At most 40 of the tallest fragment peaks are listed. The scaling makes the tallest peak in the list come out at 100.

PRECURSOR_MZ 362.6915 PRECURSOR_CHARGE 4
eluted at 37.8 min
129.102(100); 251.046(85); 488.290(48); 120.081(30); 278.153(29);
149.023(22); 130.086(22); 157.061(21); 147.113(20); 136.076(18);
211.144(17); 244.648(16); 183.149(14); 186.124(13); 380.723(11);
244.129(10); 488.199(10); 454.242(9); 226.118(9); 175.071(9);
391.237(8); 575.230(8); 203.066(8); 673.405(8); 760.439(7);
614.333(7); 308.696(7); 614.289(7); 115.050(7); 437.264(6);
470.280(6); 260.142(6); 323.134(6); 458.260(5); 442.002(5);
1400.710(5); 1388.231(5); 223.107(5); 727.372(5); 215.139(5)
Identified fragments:
| m/z | ion |
|---|---|
| 129.102 | y1-H2O |
| 130.086 | y1-NH3 |
| 147.113 | y1 |
| 175.071 | a2 |
| 203.066 | b2 |
| 244.648 | y4(2+) |
| 260.142 | y2-H2O |
| 278.153 | y2 |
| 308.696 | y5(2+) |
| 380.723 | y7(2+) |
| 391.237 | y3 |
| 437.264 | y8(2+) |
| 454.242 | y12(3+) |
| 458.260 | int KELS |
| 470.280 | y4-H2O |
| 488.199 | int DDKE |
| 488.290 | y4 |
| 575.230 | b5 |
| 673.405 | y6 |
| 760.439 | y7 |
Best candidate: SDDKELSGKPLMK (prob. 0.99)
Modifications: none
Molecular formula: C61H106N16O22S
Precursor error: -1.3 ppm
Intensity explained: 53%
Cleavages seen: 10 of 12
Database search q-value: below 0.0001
Order not fixed by the main ion series: D3-E5

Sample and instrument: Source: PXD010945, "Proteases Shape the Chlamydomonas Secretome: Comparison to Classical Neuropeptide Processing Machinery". Source species: Chlamydomonas reinhardtii. Conditions of this sample: material: soluble secretome of mating gametes; extract: SDS-PAGE gel slice, tryptic digest. Proteolysis: trypsin. The measurements were made on Orbitrap Fusion.